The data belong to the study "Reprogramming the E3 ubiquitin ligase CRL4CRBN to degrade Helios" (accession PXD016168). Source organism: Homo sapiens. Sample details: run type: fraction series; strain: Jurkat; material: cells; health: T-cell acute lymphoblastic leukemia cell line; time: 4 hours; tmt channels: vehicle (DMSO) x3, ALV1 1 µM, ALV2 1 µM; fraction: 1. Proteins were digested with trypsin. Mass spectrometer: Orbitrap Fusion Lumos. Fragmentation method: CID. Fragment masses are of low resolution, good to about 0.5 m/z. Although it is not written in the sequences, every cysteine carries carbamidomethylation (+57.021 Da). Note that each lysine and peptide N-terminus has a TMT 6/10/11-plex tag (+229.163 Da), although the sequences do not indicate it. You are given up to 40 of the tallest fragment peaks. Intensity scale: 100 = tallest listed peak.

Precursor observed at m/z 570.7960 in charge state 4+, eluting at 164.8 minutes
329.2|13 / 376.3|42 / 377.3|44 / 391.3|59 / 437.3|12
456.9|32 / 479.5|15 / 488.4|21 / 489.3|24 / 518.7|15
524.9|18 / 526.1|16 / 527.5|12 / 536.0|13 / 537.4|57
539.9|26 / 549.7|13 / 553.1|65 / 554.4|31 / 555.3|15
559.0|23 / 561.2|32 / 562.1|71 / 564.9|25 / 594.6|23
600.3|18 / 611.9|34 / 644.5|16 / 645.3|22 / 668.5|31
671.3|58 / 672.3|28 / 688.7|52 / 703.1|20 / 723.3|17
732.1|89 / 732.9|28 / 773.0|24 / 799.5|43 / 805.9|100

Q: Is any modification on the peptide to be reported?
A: No, none to report.

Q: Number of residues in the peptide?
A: The peptide has 17 residues.

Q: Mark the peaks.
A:
y_3 +FDR	437.3
y_4 +Y	600.3
y_9++	594.6
y_11++ +ST	688.7
y_12++ +S	732.1
y_13+++ +F	537.4
b_1 +V	329.2
b_4 +QDV	671.3
b_13+++	561.2
b_4 iso1	672.3

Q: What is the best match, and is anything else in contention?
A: VQDVFSSTHSLLHYFDR, 98%

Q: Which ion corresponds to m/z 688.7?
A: It is y_11++ at m/z 688.7: the last 11 residues (STHSLLHYFDR), charge 2+.

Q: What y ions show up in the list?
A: y3, y4, y9, y11, y12 and y13.

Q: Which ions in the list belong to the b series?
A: b1, b4 and b13.